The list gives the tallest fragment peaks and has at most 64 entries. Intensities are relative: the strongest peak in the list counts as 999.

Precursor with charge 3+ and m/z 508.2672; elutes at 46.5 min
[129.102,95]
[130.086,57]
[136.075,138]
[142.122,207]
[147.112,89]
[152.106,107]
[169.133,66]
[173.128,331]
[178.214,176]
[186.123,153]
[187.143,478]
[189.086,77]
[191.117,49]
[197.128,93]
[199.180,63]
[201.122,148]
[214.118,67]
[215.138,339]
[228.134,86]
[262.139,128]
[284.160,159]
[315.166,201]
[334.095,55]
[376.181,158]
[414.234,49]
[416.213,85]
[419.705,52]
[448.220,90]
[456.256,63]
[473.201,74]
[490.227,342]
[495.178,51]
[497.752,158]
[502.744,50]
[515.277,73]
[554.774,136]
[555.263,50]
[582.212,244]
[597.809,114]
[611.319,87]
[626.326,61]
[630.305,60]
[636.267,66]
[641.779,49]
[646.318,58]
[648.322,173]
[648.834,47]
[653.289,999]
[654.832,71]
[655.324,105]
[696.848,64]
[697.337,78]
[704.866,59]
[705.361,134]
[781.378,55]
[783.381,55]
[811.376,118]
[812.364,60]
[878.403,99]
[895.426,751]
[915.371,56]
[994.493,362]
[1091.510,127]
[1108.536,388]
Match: LTSLNVK[GG]YNNDK (99%)
Modifications: a diglycine remnant of ubiquitin on K7 | Chemical formula: C65H107N19O23 | Error: +0.7 ppm | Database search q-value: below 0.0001
Fragment assignments: 129.10 y1-18; 130.09 y1-17; 136.08 imm Y; 147.11 y1; 173.13 internal-SL-28; 186.12 internal-NV-28; 187.14 a2; 189.09 internal-TS; 197.13 b2-18; 201.12 internal-SL; 214.12 internal-NV; 215.14 b2; 228.13 internal-LN; 262.14 y2; 284.16 b3-18; 315.17 internal-SLN; 376.18 y3; 414.23 internal-SLNV; 416.21 internal-TSLN; 448.22 y6^2; 456.26 internal-NVK[GG]; 473.20 y4-17; 490.23 y4; 497.75 y7^2; 554.77 y8^2; 611.32 y9^2; 636.27 y5-17; 646.32 y10-17^2; 653.29 y5; 654.83 y10^2; 696.85 y11-17^2; 705.36 y11^2; 878.40 y6-17; 895.43 y6; 994.49 y7; 1091.51 y8-17; 1108.54 y8

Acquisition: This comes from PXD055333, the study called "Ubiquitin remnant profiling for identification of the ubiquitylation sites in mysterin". The sample was sourced from Homo sapiens. The sample: strain: HEK293T; material: cells; genotype: mysterin wild type overexpression; extract: K-ε-GG ubiquitin remnant peptide enrichment. Protein digestion was performed with trypsin. Acquisition: HCD on Orbitrap Fusion Lumos.